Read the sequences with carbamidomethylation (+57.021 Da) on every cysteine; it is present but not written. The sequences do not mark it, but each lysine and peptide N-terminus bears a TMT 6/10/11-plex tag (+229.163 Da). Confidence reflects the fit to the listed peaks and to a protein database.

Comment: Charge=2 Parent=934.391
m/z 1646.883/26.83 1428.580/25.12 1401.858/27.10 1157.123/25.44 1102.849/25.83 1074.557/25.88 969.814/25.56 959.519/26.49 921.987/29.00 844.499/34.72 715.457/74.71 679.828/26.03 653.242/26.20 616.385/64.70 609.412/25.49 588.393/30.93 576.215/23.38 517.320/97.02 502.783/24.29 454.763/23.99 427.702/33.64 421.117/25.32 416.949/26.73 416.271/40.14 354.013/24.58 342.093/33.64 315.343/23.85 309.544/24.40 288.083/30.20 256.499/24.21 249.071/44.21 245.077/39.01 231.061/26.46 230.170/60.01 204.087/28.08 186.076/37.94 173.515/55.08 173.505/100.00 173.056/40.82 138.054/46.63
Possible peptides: {"SVTVVEDDEDEDGDD": 0.99}
Modifications: only the fixed ones; Calculated monoisotopic mass: 1866.7693 Da; Explained intensity: 40%; Cleavages seen: 9 of 14; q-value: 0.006; Taxon: Homo sapiens; Precursor neutral mass: 1866.767 Da; Specificity: one end was not made by the enzyme
Fragment matches: whole tag 230.170, y2-H2O 231.061, y2 249.071, y3-H2O 288.083, b2 416.271, y4 421.117, b3 517.320, a4 588.393, b4 616.385, b5 715.457, b6 844.499, b7 959.519, b8 1074.557

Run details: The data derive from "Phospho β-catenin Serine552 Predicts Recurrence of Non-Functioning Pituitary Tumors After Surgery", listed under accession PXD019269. Source species: Homo sapiens. Sample details: material: pituitary tumour tissue; clinical group: non-functioning pituitary tumour; extract: TiO2 phosphopeptide enrichment; tmt channels: non-invasive/non-recurrent (126), invasive (127, 129), recurrent (130); fraction: bRPLC fraction 3. The protein sample was treated with trypsin for digestion. Data were collected with HCD fragmentation on LTQ Orbitrap.